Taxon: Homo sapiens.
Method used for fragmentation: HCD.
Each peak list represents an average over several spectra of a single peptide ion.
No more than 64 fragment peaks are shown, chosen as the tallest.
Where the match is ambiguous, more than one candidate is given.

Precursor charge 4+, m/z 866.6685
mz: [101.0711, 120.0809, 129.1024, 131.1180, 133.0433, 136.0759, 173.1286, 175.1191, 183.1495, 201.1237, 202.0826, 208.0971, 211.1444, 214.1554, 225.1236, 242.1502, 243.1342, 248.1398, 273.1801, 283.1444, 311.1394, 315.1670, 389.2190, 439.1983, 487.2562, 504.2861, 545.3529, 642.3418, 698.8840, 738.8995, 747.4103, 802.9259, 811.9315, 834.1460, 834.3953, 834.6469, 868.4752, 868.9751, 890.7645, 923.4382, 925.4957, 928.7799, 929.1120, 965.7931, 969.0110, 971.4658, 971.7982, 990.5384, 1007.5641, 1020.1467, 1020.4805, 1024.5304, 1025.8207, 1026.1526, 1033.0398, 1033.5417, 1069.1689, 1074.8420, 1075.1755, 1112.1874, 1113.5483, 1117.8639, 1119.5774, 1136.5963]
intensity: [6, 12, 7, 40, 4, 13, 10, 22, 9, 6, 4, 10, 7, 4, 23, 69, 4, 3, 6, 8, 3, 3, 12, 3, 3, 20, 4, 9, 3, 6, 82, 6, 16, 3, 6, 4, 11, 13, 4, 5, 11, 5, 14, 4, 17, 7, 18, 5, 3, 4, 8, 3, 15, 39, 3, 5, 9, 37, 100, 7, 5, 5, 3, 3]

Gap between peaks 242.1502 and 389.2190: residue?
Observed 147.0688, residue mass 147.0684, matched to phenylalanine (F).

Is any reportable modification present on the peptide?
Yes, modified as follows: carbamidomethylation on C9 and carbamidomethylation on C10.

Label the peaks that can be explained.
  175.1191 y1 +R
  545.3529 y4 +TLR
  273.1801 y4^2
  1007.5641 y8
  504.2861 y8^2
  642.3418 y10^2 +FE
  698.8840 y11^2 +L
  747.4103 y12^2 +P
  811.9315 y13^2 +E
  868.4752 y14^2 +L
  925.4957 y15^2 +N
  969.0110 y16^2 +S
  1033.0398 y17^2 +Q
  890.7645 y21^3
  928.7799 y22^3 +N
  971.4658 y23^3 +Q
  1025.8207 y24^3 +Y
  1074.8420 y25^3 +F
  242.1502 b2 +LQ
  389.2190 b3 +F
  990.5384 y8-17
  1119.5774 y9-17
  738.8995 y12-17^2
  802.9259 y13-18^2
  1024.5304 y17-17^2
  225.1236 b2-17
  214.1554 a2
  183.1495 internal PL-28
  202.0826 internal SN
  211.1444 internal PL
  243.1342 internal LE
  283.1444 internal FY-28
  311.1394 internal FY
  315.1670 internal SNL
  439.1983 internal QFY
  487.2562 internal EPLF
  101.0711 Imm-Q
  120.0809 Imm-F
  133.0433 Imm-C(cam)
  136.0759 Imm-Y
  868.9751 y14^2 13C
  929.1120 y22^3 13C
  971.7982 y23^3 13C
  1026.1526 y24^3 13C
  1033.5417 y17^2 13C
  1075.1755 y25^3 13C

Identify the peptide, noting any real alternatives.
LQFYQNREC(cam)C(cam)QSNLEPLFEGYIETLRR
Conf.: near certain, 99%

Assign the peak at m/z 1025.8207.
The peak at m/z 1025.8207 comes from y24^3, that is, the last 24 residues (YQNRECCQSNLEPLFEGYIETLRR), charge 3+.

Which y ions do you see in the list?
y1, y4, y8, y10, y11, y12, y13, y14, y15, y16, y17, y21, y22, y23, y24 and y25.